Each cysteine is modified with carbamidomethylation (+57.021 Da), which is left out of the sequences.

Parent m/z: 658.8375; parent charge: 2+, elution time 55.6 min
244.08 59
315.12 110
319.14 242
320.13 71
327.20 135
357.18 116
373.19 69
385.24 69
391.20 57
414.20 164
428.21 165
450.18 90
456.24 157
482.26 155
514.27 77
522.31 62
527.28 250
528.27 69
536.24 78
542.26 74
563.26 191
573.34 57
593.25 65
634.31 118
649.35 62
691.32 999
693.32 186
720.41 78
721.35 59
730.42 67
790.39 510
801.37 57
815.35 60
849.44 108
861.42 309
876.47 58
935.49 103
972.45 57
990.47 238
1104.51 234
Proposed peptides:
  VLNEAVGALMYH 99%
Elemental formula: C59H93N15O17S | Theoretical neutral mass: 1315.6595 Da | Error: +0.8 ppm | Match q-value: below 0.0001 | From protein: C-terminal-binding protein 1 (CTBP1, Q13363) | Position in protein: 66-77 | Protein's organism: Homo sapiens | Stretches of unproven order: V1-L2, G7-A8, Y11-H12
Matched peaks: 319.14 y(2) | 327.20 b(3) | 357.18 internal-LNE | 373.19 internal-GALM | 414.20 internal-NEAV | 428.21 internal-LNEA | 450.18 y(3) | 456.24 b(4) | 527.28 b(5) | 563.26 y(4) | 691.32 y(6) | 790.39 y(7) | 861.42 y(8) | 990.47 y(9) | 1104.51 y(10)

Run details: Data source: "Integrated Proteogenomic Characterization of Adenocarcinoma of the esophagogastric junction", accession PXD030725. The sample was taken from Homo sapiens. The sample: material: esophagogastric junction tissue. The sample was digested using trypsin. Recorded on autoflex.